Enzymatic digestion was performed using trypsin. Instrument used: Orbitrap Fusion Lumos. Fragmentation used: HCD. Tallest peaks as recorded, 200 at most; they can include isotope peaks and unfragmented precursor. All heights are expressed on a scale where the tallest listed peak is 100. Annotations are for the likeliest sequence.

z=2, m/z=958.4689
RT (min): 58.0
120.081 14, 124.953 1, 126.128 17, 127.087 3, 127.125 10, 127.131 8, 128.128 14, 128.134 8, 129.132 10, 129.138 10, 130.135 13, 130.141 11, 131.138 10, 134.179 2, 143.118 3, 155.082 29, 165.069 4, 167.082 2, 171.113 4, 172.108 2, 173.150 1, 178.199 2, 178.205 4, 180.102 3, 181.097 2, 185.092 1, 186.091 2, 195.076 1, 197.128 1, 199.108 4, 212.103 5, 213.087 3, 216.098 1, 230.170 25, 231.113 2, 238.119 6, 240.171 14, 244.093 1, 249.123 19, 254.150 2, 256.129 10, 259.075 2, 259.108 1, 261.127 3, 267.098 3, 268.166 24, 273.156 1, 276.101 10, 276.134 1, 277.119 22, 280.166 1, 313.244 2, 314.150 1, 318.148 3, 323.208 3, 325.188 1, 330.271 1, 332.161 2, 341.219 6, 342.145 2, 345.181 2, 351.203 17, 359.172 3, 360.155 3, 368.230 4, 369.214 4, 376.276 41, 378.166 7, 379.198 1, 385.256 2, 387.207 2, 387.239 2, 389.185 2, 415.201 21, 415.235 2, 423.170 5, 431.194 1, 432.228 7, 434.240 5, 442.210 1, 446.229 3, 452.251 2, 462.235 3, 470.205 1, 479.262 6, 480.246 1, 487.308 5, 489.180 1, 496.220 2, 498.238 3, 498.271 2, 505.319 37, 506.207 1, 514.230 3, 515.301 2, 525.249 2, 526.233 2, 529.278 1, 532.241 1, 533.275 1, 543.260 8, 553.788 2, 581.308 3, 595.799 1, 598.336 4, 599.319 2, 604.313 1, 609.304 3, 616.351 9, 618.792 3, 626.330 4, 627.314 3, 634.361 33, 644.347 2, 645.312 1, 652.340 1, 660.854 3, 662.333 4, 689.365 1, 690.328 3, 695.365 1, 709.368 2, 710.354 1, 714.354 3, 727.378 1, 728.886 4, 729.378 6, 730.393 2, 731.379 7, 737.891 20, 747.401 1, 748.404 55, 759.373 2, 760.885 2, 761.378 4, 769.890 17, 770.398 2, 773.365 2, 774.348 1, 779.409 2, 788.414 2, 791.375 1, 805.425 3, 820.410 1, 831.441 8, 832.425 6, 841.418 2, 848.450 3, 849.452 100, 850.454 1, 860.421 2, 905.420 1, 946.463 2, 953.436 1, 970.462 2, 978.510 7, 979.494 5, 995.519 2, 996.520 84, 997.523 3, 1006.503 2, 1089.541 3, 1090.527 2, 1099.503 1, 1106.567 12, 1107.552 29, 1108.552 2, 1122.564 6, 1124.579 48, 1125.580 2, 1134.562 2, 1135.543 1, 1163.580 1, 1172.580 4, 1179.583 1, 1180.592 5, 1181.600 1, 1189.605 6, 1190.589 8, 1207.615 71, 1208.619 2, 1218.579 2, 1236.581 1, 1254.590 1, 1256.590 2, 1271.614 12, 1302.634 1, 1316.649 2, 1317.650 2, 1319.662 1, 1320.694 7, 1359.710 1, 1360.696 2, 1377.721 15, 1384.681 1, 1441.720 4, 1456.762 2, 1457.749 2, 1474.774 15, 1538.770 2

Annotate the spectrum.
849.452: y_5; 996.520: y_6; 1207.615: y_8-CH4SO; 748.404: y_4; 1124.579: y_7; 376.276: y_1; 505.319: y_2; 634.361: y_3; 1107.552: y_7-NH3; 155.082: PG internal; 230.170: intact tag; 268.166: PGI internal; 277.119: b_2; 415.201: PGIM[Oxidation] internal; 737.891: y_11-CH4SO++; 249.123: a_2; 126.128: reporter; 769.890: y_11++; 1377.721: y_10-CH4SO; 1474.774: y_11-CH4SO; 120.081: imm. F; 128.128: reporter; 130.135: reporter; 1271.614: y_8; 1106.567: y_7-H2O; 130.141: reporter; 129.138: reporter; 276.101: M[Oxidation]Q internal; 256.129: TPG internal; 127.125: reporter; 129.132: reporter; 131.138: reporter; 616.351: y_3-H2O; 543.260: PGIM[Oxidation]Q internal; 831.441: y_5-H2O; 127.131: reporter; 128.134: reporter; 978.510: y_6-H2O; 1320.694: y_9-CH4SO; 378.166: b_3; 731.379: y_4-NH3; 832.425: y_5-NH3; 238.119: TPG-H2O internal; 423.170: M[Oxidation]QF internal; 487.308: y_2-H2O; 979.494: y_6-NH3; 171.113: GI internal; 199.108: TP internal; 369.214: TPGI internal; 761.378: y_11-NH3++; 1441.720: y_10; 690.328: PGIM[Oxidation]QF internal; 514.230: b_5-H2O; 143.118: GI-CO internal; 627.314: b_6-H2O; 318.148: GIM[Oxidation] internal; 127.087: PG-CO internal; 360.155: b_3-H2O; 997.523: y_6 M+1; 261.127: IM[Oxidation] internal; 1208.619: y_8-CH4SO M+1; 181.097: TP-H2O internal; 730.393: y_4-H2O; 788.414: y_12-CH4SO++; 553.788: y_7-H2O++; 1108.552: y_7-NH3 M+1; 1125.580: y_7 M+1; 760.885: y_11-H2O++; 770.398: y_11++ M+1; 389.185: IM[Oxidation]Q internal; 1538.770: y_11; 1218.579: b_11-CH4SO; 276.134: QF internal; 244.093: NE internal; 216.098: TN internal; 850.454: y_5 M+1; 532.241: b_5; 774.348: b_7-H2O; 820.410: y_12++; 259.108: b_2-H2O; 1254.590: y_8-NH3

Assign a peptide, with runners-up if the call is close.
FETPGIM[Oxidation]QFTNEEK[TMT6plex] (prob. 99%)

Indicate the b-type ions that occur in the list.
b2, b3 and b5.